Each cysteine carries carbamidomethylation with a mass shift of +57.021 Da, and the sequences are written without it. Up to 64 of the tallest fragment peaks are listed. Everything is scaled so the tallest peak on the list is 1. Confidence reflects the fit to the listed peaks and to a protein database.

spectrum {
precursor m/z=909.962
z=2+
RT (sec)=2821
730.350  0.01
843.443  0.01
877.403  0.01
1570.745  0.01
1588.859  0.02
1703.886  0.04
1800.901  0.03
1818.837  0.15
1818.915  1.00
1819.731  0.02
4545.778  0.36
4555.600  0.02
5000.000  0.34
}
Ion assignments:
| m/z | ion |
|---|---|
| 1588.859 | y(15) |
| 1703.886 | y(16) +D |
| 730.350 | b(6) |
| 843.443 | b(7) +L |
| 1818.915 | precursor |
Proposed sequence: DDRPVFLVFHGGSGSTK, highly likely, 90%
Formula: C81H123N23O25 | Calculated monoisotopic mass: 1817.9060 Da | Bonds covered: 4 of 16 | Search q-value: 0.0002 | Protein: fructose-bisphosphate aldolase (XAT740_LOCUS37046, A0A815PTE9) | Location: 255-271 | Residues the ladder does not order: R3-F6, V8-K17

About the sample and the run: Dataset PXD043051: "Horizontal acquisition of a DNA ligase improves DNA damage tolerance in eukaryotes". Sample from Adineta vaga. Conditions of this sample: material: whole animal soluble protein extract. The protein sample was treated with trypsin for digestion. Mass spectrometer used: timsTOF Pro.